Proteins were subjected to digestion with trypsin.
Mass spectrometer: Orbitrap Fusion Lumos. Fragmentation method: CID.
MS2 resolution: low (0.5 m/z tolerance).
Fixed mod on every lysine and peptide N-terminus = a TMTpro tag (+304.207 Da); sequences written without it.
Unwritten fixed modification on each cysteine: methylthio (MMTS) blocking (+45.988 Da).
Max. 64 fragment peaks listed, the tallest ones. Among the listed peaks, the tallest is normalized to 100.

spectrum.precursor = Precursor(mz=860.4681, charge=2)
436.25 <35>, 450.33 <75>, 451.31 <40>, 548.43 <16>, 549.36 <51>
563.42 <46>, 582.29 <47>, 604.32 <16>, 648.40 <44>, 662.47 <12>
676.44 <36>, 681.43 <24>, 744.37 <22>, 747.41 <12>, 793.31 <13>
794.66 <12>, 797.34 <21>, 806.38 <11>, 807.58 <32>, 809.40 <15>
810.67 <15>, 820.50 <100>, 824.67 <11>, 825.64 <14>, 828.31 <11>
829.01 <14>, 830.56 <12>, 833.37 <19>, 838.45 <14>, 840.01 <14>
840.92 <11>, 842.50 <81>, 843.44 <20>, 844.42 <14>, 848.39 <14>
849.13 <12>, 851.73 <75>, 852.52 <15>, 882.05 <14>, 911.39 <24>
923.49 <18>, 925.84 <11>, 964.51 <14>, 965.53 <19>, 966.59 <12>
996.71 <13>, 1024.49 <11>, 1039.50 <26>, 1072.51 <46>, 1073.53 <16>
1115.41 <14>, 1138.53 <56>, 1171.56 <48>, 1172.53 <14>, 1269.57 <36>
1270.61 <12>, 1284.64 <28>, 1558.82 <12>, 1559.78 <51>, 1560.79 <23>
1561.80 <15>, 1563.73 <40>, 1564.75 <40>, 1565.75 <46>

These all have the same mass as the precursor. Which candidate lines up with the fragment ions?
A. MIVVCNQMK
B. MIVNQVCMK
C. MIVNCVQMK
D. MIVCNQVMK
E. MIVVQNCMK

D, which is MIVCNQVMK.

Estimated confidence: very high, 99%
Assigned peaks: b1 436.25, y1 451.31, b2 549.36, y2 582.29, b3 648.40, y3 681.43, b4 797.34, y4 809.40, parent-H2O^2 851.73, b5 911.39, y5 923.49, b6 1039.50, y6 1072.51, y6 iso1 1073.53, b7 1138.53, y7 1171.56, y7 iso1 1172.53, b8 1269.57, b8 iso1 1270.61, y8 1284.64